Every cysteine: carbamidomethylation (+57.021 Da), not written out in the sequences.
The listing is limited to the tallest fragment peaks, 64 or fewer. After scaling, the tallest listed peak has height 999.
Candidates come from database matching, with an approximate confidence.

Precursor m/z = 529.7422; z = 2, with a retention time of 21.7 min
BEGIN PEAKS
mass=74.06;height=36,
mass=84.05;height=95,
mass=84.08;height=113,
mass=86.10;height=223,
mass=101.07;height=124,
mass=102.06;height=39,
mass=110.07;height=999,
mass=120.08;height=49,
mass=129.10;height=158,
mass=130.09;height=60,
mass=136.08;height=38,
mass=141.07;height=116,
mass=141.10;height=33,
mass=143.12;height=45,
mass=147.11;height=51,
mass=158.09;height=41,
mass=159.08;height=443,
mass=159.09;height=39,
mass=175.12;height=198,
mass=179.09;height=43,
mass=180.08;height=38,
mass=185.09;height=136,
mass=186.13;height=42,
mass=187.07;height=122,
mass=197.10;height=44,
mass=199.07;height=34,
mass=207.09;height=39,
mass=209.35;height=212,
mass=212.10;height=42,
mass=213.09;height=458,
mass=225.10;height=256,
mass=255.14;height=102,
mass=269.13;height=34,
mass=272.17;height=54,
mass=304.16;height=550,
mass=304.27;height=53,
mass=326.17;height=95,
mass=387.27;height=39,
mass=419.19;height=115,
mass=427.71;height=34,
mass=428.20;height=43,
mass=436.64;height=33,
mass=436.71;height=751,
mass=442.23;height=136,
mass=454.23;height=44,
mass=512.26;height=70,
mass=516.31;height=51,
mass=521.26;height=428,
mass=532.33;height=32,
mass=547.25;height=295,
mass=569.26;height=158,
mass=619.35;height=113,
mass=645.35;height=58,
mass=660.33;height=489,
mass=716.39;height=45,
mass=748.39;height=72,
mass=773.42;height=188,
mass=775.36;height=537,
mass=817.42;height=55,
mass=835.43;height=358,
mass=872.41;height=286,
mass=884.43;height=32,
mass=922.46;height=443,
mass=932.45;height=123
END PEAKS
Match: DAPDIQDER - high
Formula: C42H67N13O19; Intensity explained: 51%; Source protein: Hyaluronan/mRNA-binding protein domain-containing protein (TGGT1_321680, A0A125YT80); Protein positions: 356-364; Measured neutral mass: 1057.470 Da; Residues whose order the peaks leave open: D1-A2
Annotated peaks: 175.12: y1 +R, 304.16: y2 +E, 419.19: y3 +D, 547.25: y4 +Q, 660.33: y5 +I, 775.36: y6 +D, 872.41: y7 +P, 436.71: y7++, 187.07: b2 +DA, 158.09: y1-NH3, 427.71: y7-H2O++, 428.20: y7-NH3++, 159.08: a2, 185.09: int PD-CO, 213.09: int PD, 326.17: int PDI, 454.23: int PDIQ, 569.26: int PDIQD, 84.05: immonium E-H2O, 86.10: immonium L/I, 101.07: immonium Q, 102.06: immonium E
Likely also present: HSSESLFPR (2+, m/z 530.27): 225.10: b2, 272.17: y2, 532.33: y4, 619.35: y5, 748.39: y6, 835.43: y7, 922.46: y8

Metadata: The sample under study is from Toxoplasma gondii GT1. Enzyme: trypsin. Spectrometer: Q Exactive.